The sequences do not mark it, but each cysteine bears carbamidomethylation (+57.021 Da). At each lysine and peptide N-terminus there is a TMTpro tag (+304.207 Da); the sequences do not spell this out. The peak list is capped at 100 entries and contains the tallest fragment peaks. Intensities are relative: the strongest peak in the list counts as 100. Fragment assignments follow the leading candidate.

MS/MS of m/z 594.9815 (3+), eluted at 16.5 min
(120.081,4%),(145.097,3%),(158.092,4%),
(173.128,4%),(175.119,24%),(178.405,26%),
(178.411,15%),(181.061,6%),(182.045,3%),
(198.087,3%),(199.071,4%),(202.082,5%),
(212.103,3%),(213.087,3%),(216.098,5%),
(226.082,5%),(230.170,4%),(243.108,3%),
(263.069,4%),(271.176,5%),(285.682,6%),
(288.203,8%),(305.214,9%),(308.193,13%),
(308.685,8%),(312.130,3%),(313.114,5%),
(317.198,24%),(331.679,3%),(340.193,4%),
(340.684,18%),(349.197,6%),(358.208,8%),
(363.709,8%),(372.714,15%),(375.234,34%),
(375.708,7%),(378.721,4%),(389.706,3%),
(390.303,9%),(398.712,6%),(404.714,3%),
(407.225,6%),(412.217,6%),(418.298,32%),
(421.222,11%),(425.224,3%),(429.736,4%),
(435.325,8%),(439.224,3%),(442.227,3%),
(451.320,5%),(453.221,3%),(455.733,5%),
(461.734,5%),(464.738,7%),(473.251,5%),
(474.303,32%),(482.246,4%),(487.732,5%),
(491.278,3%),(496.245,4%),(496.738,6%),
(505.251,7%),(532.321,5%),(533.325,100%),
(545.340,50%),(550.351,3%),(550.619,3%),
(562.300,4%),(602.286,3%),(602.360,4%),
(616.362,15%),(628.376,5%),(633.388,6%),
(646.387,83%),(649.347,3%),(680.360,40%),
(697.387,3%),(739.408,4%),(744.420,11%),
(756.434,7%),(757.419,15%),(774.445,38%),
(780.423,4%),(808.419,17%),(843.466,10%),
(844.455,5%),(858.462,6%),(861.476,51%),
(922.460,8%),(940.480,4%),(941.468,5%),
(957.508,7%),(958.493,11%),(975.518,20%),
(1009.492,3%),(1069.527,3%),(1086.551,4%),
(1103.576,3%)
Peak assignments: 158.092 (y1-NH3), 175.119 (y1), 198.087 (internal SQ-H2O), 202.082 (internal NS), 216.098 (internal SQ), 243.108 (internal QN), 263.069 (internal DM(ox)), 271.176 (y2-NH3), 288.203 (y2), 305.214 (cleaved tag), 358.208 (y3-NH3), 375.234 (y3), 378.721 (y7-H2O^2), 390.303 (a1), 418.298 (b1), 474.303 (y4), 533.325 (b2), 545.340 (y5), 616.362 (b3-CH4SO), 628.376 (y6-H2O), 646.387 (y6), 680.360 (b3), 744.420 (b4-CH4SO), 756.434 (y7-H2O), 757.419 (y7-NH3), 774.445 (y7), 780.423 (a4), 808.419 (b4), 843.466 (y8-H2O), 844.455 (y8-NH3), 858.462 (b5-CH4SO), 861.476 (y8), 922.460 (b5), 957.508 (y9-H2O), 958.493 (y9-NH3), 975.518 (y9), 1009.492 (b6), 1086.551 (y10-NH3), 1103.576 (y10)
Sequence: LDM(ox)QNSQTAVSLR
Assignment confidence: 99%
Mods: oxidation on M3
Formula: C67[13C]7H128N20[15N]2O26S
Calculated monoisotopic mass: 1781.9266 Da
Precursor error: -2.2 ppm
Share of listed intensity explained: 66%
Bond coverage: 12 of 12
Organism: Homo sapiens
Neutral mass: 1781.923 Da
Residues the ladder does not order: none

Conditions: Taxon: Homo sapiens. The study tests whether degrading MDM2 (KTX-049, KT-253) activates p53 more potently than inhibiting it (DS-3032) in Merkel cell carcinoma. In this dataset, virus-positive MCC cell lines MKL-1 and WaGa were treated in triplicate with DMSO, KTX-049 or DS-3032 for 1 or 24 h. Their proteomes were profiled by TMT multiplexing, with each run being one fraction of a cell-line plex. Proteolysis was carried out with trypsin. Note that the data were acquired on Orbitrap Fusion Lumos with HCD fragmentation.